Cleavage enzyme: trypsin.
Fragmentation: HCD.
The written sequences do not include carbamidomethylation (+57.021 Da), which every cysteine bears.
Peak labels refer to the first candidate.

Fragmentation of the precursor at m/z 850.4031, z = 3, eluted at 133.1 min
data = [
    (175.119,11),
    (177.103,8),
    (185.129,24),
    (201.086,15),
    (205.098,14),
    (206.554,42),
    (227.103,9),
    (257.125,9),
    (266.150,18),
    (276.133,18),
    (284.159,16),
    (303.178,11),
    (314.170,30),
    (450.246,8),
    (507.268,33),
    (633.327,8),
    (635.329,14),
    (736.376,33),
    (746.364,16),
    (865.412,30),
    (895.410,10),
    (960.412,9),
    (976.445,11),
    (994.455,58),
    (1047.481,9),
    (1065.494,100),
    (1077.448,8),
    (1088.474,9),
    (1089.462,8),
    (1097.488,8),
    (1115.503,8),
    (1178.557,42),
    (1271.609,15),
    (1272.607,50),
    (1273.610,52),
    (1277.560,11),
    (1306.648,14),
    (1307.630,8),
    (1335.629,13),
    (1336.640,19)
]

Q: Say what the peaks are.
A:
| m/z | ion |
|---|---|
| 175.12 | y(1) +R |
| 303.18 | y(2) +Q |
| 450.25 | y(3) +F |
| 507.27 | y(4) +G |
| 635.33 | y(5) +Q |
| 736.38 | y(6) +T |
| 865.41 | y(7) +E |
| 994.46 | y(8) +E |
| 1065.49 | y(9) +A |
| 1306.65 | y(11) +QL |
| 284.16 | b(2) +[Acetyl]-LQ |
| 1115.50 | b(9) |
| 976.45 | y(8)-18 |
| 1047.48 | y(9)-18 |
| 266.15 | b(2)-18 |
| 895.41 | b(7)-18 |
| 1097.49 | b(9)-18 |
| 177.10 | int(GF-28) |
| 185.13 | int(LA) |
| 201.09 | int(AE) |
| 205.10 | int(GF) |
| 257.13 | int(QQ) |
| 276.13 | int(FQ) |
| 314.17 | int(LAE) |

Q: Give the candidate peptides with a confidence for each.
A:
- [Acetyl]-LQEDKEQMAQQLAEETQGFQR (confidence 99%)

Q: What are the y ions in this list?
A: y1, y2, y3, y4, y5, y6, y7, y8, y9 and y11.

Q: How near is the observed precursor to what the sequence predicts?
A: The mass error is +0.4 ppm, as the calculated m/z is 850.4027.